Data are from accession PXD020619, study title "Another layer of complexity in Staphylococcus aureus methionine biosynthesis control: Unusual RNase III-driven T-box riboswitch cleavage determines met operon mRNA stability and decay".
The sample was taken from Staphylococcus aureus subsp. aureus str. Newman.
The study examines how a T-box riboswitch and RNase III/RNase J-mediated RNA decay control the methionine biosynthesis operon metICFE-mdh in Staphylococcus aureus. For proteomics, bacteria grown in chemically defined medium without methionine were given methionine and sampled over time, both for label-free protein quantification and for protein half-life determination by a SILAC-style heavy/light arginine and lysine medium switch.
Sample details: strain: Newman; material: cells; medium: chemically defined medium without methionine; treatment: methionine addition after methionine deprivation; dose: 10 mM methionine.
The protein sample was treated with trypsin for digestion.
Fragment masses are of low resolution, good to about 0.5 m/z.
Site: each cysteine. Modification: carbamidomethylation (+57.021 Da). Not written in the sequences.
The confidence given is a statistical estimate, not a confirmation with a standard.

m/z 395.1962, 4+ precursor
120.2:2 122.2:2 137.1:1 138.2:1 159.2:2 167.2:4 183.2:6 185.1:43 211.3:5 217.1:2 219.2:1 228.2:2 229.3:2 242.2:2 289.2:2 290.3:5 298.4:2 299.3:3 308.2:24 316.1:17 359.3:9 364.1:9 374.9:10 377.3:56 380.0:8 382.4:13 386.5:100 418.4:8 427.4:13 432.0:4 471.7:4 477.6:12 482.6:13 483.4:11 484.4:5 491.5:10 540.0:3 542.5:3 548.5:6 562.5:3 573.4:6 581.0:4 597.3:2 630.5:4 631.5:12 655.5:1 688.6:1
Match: MHITNQEHDAFVK(+8)
Confidence in the match: highly likely, 95%
Other contenders: -
Mods: a heavy SILAC label on K13
Monoisotopic mass: 1576.7548 Da
Matched intensity: 12%
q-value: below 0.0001
Fragment annotation: 382.4 [b3+], 427.4 [y7++], 491.5 [y8++], 364.1 [b3-H2O+], 548.5 [y9++], 299.3 [b5++]